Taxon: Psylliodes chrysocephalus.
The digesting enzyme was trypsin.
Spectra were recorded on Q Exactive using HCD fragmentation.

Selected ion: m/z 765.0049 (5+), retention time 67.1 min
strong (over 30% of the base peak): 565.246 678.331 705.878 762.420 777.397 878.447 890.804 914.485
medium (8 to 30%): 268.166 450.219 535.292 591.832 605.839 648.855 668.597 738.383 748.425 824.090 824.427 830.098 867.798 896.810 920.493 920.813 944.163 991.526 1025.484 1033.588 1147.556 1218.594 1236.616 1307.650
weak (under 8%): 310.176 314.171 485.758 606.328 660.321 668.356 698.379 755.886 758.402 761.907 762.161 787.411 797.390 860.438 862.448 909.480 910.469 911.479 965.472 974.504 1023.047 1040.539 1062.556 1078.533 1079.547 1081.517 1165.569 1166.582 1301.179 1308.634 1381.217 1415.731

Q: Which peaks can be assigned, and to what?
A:
314.17	b(3)
450.22	y(4)
485.76	b(9)++
535.29	b(10)++
565.25	y(5)
591.83	b(11)++
648.86	b(12)++
660.32	y(6)-H2O
678.33	y(6)
705.88	b(13)++
758.40	b(21)+++
762.42	b(14)++
777.40	y(7)
787.41	b(22)+++
830.10	b(23)+++
860.44	y(8)-H2O
867.80	b(24)+++
878.45	y(8)
896.81	b(25)+++
920.49	b(26)+++
944.16	b(27)+++
974.50	y(9)-NH3
991.53	y(9)
1023.05	b(19)++
1062.56	y(10)
1301.18	b(24)++
1415.73	b(27)++

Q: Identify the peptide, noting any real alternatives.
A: AELPSHVVHVLNNLPTSVHPMSQLSAAITVLN[Deamidated]SESK (98%)

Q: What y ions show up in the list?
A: y4, y5, y6, y7, y8, y9 and y10.

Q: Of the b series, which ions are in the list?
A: b3, b9, b10, b11, b12, b13, b14, b19, b21, b22, b23, b24, b25, b26 and b27.